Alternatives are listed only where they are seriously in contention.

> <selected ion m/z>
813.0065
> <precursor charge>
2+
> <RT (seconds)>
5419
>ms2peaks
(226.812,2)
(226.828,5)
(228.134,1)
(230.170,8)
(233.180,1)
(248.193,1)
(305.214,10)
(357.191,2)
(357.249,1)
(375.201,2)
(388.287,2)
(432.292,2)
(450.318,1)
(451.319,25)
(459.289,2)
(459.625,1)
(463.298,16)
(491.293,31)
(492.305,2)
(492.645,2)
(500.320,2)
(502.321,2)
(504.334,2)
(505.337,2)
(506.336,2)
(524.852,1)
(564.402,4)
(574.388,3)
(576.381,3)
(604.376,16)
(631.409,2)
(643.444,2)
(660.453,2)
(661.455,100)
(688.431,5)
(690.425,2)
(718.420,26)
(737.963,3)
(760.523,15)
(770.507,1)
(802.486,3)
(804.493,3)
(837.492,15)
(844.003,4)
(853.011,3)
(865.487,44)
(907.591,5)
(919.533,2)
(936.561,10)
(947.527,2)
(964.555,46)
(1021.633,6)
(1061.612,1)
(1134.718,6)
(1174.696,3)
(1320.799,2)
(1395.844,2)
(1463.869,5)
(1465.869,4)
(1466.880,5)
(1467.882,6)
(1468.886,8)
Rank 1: (tmtpro)-WLNFVPLK(tmtpro), probability 99%
Elemental formula: C68[13C]14H127N13[15N]4O16
Monoisotopic mass: 1623.9998 Da
Matched intensity: 79%
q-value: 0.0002
Protein: Uncharacterized protein (Bd3355, Q6MI24)
Species: Bdellovibrio bacteriovorus
Assigned peaks: 451.32 is y1, 564.40 is y2, 661.46 is y3, 760.52 is y4, 907.59 is y5, 1021.63 is y6, 1134.72 is y7, 491.29 is b1, 604.38 is b2, 718.42 is b3, 865.49 is b4, 964.56 is b5, 1061.61 is b6, 1174.70 is b7, 643.44 is y3-H2O, 947.53 is b5-NH3, 463.30 is a1, 576.38 is a2, 690.43 is a3, 837.49 is a4, 936.56 is a5, 804.49 is p-NH3(2+), 228.13 is int(LN), 375.20 is int(LNF), 305.21 is whole tag

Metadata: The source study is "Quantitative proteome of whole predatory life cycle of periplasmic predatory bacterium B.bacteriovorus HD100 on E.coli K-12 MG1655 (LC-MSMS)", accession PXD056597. Species: Bdellovibrio bacteriovorus HD100. The sample: strain: HD100 and K-12 MG1655; material: cell pellet; genotype: wild type; medium: Ca/HEPES buffer. Digestion protease: trypsin. Data acquired on Orbitrap Fusion Lumos.